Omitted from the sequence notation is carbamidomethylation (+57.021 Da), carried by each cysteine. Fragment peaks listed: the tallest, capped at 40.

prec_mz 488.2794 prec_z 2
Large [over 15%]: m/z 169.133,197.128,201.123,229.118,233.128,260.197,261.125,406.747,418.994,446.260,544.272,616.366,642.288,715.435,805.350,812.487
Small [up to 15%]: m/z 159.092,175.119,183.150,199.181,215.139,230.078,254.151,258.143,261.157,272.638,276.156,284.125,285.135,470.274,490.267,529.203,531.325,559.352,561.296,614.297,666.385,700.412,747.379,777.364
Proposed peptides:
1) YPVGIGLEK, 0.99
Elemental formula: C46H74N10O13; Error: +0.6 ppm; Bonds covered: 6 of 8; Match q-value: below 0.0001; Organism: Aquifex aeolicus; Observed mass: 974.544 Da
Assignments: 169.133 is int(PV-CO); 197.128 is int(PV); 233.128 is a2; 254.151 is int(PVG); 258.143 is y2-H2O; 261.125 is b2; 276.156 is y2; 406.747 is y8 2+; 446.260 is y4; 559.352 is y5; 616.366 is y6; 700.412 is b7; 715.435 is y7; 812.487 is y8

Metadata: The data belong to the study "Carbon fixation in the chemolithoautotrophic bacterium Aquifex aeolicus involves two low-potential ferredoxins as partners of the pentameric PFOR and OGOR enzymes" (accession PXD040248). The analysed material came from Aquifex aeolicus. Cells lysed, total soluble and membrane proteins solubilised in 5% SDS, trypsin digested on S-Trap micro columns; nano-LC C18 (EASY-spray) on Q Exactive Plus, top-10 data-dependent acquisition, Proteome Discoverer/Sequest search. The sample: strain: VF5; material: cells; medium: SME mineral medium with thiosulfate under H2/CO2; time: late exponential phase; extract: total protein extract (5% SDS), S-Trap digestion. Peptides were produced with trypsin as the protease. Fragmentation type: HCD.